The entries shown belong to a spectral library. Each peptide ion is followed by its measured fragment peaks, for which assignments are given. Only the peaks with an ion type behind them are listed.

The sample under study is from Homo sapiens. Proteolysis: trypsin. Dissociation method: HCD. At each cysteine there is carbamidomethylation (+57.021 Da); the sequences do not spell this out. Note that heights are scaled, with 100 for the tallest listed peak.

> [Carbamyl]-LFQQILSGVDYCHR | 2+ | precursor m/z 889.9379
101.0712;24 <Q immonium>
110.0716;16 <H immonium>
120.0811;100 <F immonium>
129.1025;37 <a1>
136.0763;5 <Y immonium>
157.0974;26 <b1>
158.0924;6 <y1-NH3>
175.1192;60 <y1>
214.1557;9 <int(QI-CO)>
242.1506;10 <int(QI)>
257.1248;42 <int(QQ)>
276.1349;59 <int(FQ)>
295.1525;6 <y2-NH3>
304.1660;29 <b2>
312.1784;10 <y2>
370.2099;6 <int(QQI)>
404.1933;42 <int(FQQ)>
415.1986;7 <b3-NH3>
432.2241;12 <b3>
455.1827;7 <y3-NH3>
472.2088;10 <y3>
517.2791;14 <int(FQQI)>
560.2837;21 <b4>
618.2463;4 <y4-NH3>
635.2726;57 <y4>
673.3670;7 <b5>
733.2709;6 <y5-NH3>
750.2995;17 <y5>
849.3723;6 <y6>
906.3927;29 <y7>
975.4150;4 <y8-H2O>
976.3957;4 <y8-NH3>
993.4217;60 <y8>
1089.4886;5 <y9-NH3>
1106.5068;55 <y9>
1219.5878;25 <y10>
1347.6470;7 <y11>
Confidence in the match: confident

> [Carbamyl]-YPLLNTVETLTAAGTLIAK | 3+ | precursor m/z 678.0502
129.1024;19 <y1-H2O>
136.0757;51 <Y immonium>
145.0973;25 <int(TA-CO)>
147.1129;22 <y1>
173.0921;23 <int(TA)>
179.0816;52 <a1>
183.1494;33 <int(PL-CO)>
187.1440;21 <int(TL-CO)>
197.1286;17 <int(TL-H2O)>
200.1394;14 <y2-H2O>
207.0764;17 <b1>
211.1443;36 <int(PL)>
215.1389;13 <int(TL)>
218.1498;44 <y2>
254.1497;28 <int(GTL-H2O)>
272.1603;11 <int(GTL)>
304.1293;32 <b2>
324.2282;20 <int(PLL)>
331.2336;31 <y3>
343.1978;30 <int(AGTL)>
417.2133;19 <b3>
438.2704;37 <int(PLLN)>
444.3180;14 <y4>
530.2971;11 <b4>
539.3184;39 <int(PLLNT)>
602.3868;63 <y6>
638.3866;22 <int(PLLNTV)>
673.4250;100 <y7>
744.4615;63 <y8>
845.5088;83 <y9>
904.5314;12 <y18-H2O^2>
913.5384;31 <y18^2>
1059.6461;15 <y11>
1188.6909;15 <y12>
Confidence in the match: confident